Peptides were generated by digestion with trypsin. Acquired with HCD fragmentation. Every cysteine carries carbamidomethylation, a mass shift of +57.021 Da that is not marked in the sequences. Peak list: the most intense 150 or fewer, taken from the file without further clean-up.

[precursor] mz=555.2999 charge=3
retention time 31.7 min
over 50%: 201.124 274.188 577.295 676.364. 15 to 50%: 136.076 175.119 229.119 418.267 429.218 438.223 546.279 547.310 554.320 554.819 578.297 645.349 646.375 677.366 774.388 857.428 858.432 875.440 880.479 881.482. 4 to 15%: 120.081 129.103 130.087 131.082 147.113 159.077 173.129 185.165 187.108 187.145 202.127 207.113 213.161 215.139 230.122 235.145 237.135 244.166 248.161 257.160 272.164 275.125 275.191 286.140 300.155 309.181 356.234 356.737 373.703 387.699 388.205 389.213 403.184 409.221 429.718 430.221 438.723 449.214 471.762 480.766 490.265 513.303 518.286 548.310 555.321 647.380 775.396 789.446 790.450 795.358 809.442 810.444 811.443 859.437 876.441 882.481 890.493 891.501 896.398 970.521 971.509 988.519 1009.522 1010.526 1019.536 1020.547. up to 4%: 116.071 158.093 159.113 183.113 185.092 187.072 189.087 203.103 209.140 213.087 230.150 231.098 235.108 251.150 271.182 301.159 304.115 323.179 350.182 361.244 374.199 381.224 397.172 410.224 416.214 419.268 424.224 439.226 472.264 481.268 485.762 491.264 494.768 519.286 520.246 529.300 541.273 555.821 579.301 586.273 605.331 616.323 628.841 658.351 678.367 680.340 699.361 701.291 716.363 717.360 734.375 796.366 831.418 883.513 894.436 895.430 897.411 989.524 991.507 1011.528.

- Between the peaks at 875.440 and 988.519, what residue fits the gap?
  gap=113.079; residue=leucine or isoleucine (L/I); residue mass=113.084

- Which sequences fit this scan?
  SALHHVETIVSTDVR [99%]

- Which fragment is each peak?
  274.188 y2, 577.295 y5, 676.364 y6, 201.124 VE-CO internal, 229.119 VE internal, 857.428 b8-H2O, 429.218 b8-H2O²⁺, 175.119 y1, 677.366 y6 isotope, 546.279 b5, 438.223 b8²⁺, 578.297 y5 isotope, 875.440 b8, 645.349 b6, 774.388 b7, 858.432 b8-H2O isotope, 387.699 b7²⁺, 131.082 a2, 438.723 b8²⁺ isotope, 429.718 b8-H2O²⁺ isotope, 275.191 y2 isotope, 490.265 y4, 518.286 a5, 187.145 TI-CO internal, 789.446 y7, 409.221 b4, 890.493 y8, 876.441 b8 isotope, 185.165 IV-CO internal, 215.139 TI internal, 159.077 b2, 187.108 VS internal, 970.521 b9-H2O, 988.519 b9, 389.213 y3, 1019.536 y9, 775.396 b7 isotope, 230.122 VE internal isotope, 257.160 y2-NH3, 202.127 VE-CO internal isotope, 275.125 HH internal, 213.161 IV internal, 859.437 b8-H2O 2nd isotope, 790.450 y7 isotope, 430.221 b8-H2O²⁺ 2nd isotope, 237.135 HV internal, 244.166 a3, 891.501 y8 isotope, 403.184 VSTD internal, 1020.547 y9 isotope, 272.164 b3, 439.226 b8²⁺ 2nd isotope, 304.115 STD internal, 381.224 a4, 658.351 y6-H2O, 203.103 ET-CO internal, 323.179 b6²⁺, 158.093 y1-NH3, 678.367 y6 2nd isotope, 213.087 ET-H2O internal, 494.768 b9²⁺, 579.301 y5 2nd isotope, 519.286 a5 isotope, 209.140 HV-CO internal, 491.264 y4 isotope, 485.762 b9-H2O²⁺, 410.224 b4 isotope, 159.113 VS-CO internal, 231.098 ET internal, 251.150 LH internal, 189.087 ST internal, 989.524 b9 isotope

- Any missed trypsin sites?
  No missed sites.

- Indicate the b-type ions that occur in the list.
  b2, b3, b4, b5, b6, b7, b8 and b9.

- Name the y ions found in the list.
  y1, y2, y3, y4, y5, y6, y7, y8 and y9.

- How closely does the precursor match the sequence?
  The error is +5.4 ppm, given a calculated m/z of 555.2969.